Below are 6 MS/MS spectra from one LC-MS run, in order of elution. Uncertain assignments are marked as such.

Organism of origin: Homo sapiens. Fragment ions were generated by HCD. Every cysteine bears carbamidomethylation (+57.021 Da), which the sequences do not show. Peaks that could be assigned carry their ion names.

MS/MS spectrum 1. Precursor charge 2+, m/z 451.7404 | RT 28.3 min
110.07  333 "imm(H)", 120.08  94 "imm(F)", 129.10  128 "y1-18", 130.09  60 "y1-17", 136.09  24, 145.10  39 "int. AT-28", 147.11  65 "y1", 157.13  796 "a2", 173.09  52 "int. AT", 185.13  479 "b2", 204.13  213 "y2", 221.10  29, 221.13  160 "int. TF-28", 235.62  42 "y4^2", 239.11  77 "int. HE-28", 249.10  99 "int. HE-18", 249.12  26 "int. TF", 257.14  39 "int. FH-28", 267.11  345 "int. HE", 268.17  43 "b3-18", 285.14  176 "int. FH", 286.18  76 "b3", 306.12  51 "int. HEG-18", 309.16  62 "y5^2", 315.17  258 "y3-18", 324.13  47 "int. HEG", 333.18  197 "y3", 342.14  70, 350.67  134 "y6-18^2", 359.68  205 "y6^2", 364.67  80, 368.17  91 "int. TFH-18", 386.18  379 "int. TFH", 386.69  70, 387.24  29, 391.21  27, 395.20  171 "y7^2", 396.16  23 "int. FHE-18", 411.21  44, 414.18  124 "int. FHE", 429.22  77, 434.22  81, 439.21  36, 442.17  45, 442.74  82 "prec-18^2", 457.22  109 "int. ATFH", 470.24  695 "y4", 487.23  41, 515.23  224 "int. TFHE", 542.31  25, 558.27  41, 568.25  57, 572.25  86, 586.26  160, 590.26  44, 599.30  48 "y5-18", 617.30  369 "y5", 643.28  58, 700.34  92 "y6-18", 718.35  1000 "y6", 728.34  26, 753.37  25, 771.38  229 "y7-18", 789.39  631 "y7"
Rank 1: LATFHEGK, 0.99
Precursor error: +0.5 ppm
Share of listed intensity explained: 88%
Backbone bonds with an ion: 7 of 7
Source protein: WD repeat and FYVE domain-containing protein 1 (WDFY1, Q8IWB7)

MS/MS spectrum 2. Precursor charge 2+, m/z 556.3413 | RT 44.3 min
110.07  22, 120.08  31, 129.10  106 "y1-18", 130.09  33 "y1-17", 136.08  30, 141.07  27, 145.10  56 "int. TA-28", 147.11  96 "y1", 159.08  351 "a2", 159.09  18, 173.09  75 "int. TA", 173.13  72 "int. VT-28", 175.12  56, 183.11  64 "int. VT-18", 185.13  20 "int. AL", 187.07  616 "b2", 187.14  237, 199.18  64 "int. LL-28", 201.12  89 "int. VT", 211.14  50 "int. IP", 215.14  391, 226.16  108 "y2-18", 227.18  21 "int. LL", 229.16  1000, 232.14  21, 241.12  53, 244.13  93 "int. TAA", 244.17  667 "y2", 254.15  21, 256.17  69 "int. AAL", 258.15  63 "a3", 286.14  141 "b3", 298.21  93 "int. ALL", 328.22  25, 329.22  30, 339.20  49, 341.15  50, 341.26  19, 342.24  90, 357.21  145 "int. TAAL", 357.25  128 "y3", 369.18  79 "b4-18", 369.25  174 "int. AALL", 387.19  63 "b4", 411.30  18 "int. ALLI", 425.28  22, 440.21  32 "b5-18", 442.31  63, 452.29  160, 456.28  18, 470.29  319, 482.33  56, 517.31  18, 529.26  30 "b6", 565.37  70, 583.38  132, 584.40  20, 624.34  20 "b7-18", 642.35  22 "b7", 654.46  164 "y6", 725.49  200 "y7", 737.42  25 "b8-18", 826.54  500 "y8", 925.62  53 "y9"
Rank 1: DAVTAALLIPK, 0.99
Precursor error: +2.9 ppm
Share of listed intensity explained: 60%
Backbone bonds with an ion: 9 of 10
Source protein: WD repeat and FYVE domain-containing protein 1 (WDFY1, Q8IWB7)

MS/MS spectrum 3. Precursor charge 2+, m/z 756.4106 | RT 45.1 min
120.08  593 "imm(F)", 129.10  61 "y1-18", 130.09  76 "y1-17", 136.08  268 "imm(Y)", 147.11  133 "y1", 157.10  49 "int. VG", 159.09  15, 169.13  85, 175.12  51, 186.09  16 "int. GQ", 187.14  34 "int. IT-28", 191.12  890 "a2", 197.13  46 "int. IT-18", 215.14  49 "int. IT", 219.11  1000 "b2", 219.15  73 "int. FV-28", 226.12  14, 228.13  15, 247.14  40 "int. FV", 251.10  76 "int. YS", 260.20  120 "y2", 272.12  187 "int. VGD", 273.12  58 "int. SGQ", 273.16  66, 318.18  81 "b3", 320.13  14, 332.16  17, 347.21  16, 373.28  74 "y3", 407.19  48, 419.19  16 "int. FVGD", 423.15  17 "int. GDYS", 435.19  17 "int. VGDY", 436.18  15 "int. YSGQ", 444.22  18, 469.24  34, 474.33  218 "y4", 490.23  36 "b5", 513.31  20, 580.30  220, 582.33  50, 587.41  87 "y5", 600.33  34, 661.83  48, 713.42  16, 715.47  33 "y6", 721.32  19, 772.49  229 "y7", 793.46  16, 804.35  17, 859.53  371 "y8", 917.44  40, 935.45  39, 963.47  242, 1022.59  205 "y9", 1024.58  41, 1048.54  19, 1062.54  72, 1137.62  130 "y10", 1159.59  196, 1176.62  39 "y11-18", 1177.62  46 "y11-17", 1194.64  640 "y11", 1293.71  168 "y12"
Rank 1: AFVGDYSGQITLLK, 0.99
Precursor error: +2.3 ppm
Share of listed intensity explained: 81%
Backbone bonds with an ion: 12 of 13
Source protein: WD repeat and FYVE domain-containing protein 1 (WDFY1, Q8IWB7)

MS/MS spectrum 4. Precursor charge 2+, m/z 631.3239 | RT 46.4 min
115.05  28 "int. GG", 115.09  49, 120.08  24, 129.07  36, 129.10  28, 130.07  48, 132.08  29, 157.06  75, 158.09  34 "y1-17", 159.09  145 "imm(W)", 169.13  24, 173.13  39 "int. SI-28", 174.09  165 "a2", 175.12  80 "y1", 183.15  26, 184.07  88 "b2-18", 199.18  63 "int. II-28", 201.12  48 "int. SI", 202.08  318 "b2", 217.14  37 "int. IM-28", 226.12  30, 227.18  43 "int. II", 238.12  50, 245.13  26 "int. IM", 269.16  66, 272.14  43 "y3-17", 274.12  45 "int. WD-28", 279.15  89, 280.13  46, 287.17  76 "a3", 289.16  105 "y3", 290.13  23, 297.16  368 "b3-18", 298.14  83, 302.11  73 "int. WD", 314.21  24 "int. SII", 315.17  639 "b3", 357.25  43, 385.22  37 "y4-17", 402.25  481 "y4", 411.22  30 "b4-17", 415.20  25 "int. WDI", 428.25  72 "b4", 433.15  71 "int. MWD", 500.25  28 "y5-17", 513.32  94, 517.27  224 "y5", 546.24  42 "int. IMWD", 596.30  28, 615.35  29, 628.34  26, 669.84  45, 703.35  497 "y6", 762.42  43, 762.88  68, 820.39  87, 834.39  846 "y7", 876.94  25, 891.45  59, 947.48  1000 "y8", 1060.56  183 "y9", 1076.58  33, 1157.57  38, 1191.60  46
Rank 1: NSIIMWDIGGR, 0.99
Precursor error: +3.8 ppm
Share of listed intensity explained: 81%
Backbone bonds with an ion: 8 of 10
Source protein: WD repeat and FYVE domain-containing protein 1 (WDFY1, Q8IWB7)

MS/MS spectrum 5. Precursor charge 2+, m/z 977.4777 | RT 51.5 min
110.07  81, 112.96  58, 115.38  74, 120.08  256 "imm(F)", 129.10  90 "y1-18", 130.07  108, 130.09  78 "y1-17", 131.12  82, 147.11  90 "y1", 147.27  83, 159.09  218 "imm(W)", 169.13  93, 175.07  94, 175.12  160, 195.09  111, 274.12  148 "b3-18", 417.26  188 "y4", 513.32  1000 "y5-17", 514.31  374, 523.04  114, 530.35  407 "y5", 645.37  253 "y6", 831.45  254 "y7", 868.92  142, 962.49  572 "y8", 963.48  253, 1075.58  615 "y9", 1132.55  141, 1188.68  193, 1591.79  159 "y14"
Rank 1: FSGASDNSIIMWDIGGRK, 0.90
Precursor error: -0.3 ppm
Share of listed intensity explained: 67%
Backbone bonds with an ion: 8 of 17
Source protein: WD repeat and FYVE domain-containing protein 1 (WDFY1, Q8IWB7)

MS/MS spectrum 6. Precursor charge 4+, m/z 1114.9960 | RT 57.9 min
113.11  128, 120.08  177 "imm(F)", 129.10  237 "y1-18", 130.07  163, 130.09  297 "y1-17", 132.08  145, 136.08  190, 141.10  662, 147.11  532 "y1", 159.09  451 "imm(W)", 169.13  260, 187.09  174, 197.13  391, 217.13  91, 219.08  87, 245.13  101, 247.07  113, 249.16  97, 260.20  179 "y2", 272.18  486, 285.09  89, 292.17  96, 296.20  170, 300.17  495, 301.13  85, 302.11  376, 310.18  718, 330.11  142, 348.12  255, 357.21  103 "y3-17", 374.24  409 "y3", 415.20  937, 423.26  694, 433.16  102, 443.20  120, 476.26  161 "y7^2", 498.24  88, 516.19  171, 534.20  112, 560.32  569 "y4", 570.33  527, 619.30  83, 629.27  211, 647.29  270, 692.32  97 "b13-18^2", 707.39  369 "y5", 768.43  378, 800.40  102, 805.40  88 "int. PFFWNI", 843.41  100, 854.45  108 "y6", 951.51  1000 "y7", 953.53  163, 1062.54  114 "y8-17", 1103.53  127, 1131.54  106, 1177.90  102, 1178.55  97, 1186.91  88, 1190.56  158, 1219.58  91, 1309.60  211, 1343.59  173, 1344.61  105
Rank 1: DGGIAVWNMDVSREEAPQWLESDSCQKCEQPFFWNIK, 0.60; something unlisted, 0.40